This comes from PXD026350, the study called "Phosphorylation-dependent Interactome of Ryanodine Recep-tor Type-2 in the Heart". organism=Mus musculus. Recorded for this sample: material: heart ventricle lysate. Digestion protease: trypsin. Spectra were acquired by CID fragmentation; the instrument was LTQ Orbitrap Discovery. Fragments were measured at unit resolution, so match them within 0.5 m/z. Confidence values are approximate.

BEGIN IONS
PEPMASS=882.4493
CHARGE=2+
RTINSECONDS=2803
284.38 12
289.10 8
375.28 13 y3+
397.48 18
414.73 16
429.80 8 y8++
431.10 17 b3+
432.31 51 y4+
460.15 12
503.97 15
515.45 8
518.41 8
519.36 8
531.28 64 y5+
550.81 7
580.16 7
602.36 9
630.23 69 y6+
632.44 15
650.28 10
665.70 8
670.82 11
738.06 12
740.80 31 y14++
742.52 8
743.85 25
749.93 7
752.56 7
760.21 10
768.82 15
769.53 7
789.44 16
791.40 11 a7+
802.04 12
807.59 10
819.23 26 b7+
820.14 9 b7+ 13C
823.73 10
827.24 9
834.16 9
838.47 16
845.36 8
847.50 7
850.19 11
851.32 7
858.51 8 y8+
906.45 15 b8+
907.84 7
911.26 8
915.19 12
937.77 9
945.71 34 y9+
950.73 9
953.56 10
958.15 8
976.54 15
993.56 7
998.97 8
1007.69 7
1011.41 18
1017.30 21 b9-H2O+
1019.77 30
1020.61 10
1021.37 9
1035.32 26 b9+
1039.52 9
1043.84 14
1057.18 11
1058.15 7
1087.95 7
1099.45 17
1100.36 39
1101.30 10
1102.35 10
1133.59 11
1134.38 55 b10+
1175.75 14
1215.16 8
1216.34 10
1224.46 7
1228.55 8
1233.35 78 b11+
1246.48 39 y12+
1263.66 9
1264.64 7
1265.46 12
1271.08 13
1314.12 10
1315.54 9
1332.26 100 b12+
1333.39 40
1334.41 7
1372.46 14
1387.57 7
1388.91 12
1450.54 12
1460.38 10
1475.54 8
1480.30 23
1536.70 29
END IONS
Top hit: (+57.02)-LLFSADDSEVVVGAER
Posterior probability: 75%